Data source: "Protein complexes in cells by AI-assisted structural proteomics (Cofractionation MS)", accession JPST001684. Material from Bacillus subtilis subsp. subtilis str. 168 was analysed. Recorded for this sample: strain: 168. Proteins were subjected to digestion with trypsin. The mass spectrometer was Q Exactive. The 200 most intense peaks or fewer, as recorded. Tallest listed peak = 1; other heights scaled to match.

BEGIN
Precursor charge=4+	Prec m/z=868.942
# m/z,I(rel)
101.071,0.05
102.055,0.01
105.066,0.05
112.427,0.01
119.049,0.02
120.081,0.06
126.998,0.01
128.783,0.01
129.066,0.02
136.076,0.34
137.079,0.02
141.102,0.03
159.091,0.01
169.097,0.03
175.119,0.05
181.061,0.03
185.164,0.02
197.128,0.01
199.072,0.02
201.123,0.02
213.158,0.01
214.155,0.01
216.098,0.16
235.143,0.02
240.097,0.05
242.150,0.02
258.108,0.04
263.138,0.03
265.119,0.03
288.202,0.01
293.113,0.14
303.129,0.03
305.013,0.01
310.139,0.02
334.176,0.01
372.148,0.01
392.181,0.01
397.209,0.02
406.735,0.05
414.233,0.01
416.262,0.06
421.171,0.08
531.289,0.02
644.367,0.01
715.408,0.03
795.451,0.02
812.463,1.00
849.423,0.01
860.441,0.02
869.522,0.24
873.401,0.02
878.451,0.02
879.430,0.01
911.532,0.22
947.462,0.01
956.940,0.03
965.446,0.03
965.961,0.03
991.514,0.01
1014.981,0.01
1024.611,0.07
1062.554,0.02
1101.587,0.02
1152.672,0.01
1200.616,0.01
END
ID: SQSSN[Deamidated]DTFPTAMHVAAVLAVYEQLVPALDQLR (fair)
Precursor neutral mass: 3471.739 Da
Assigned peaks: immonium Q at 101.07 | immonium E at 102.06 | immonium F at 120.08 | immonium Y at 136.08 | immonium Y iso1 at 137.08 | internal PA-CO at 141.10 | internal PA at 169.10 | y1 at 175.12 | internal VL-CO at 185.16 | internal VP at 197.13 | b2-NH3 at 199.07 | internal VL at 213.16 | internal QL-CO at 214.16 | b2 at 216.10 | internal VY-CO at 235.14 | internal EQ-H2O at 240.10 | internal QL at 242.15 | internal EQ at 258.11 | internal VY at 263.14 | internal YE-CO at 265.12 | y2 at 288.20 | internal YE at 293.11 | b3 at 303.13 | internal AVY at 334.18 | b4-H2O at 372.15 | internal VYE at 392.18 | internal PALD at 397.21 | y7(2+) at 406.74 | y3 at 416.26 | internal YEQ at 421.17 | y4 at 531.29 | y5 at 644.37 | y6 at 715.41 | y7 at 812.46 | b17(2+) at 873.40 | y8 at 911.53 | b19-NH3(2+) at 956.94 | b19(2+) at 965.45 | b20(2+) at 1014.98 | y9 at 1024.61 | y10 at 1152.67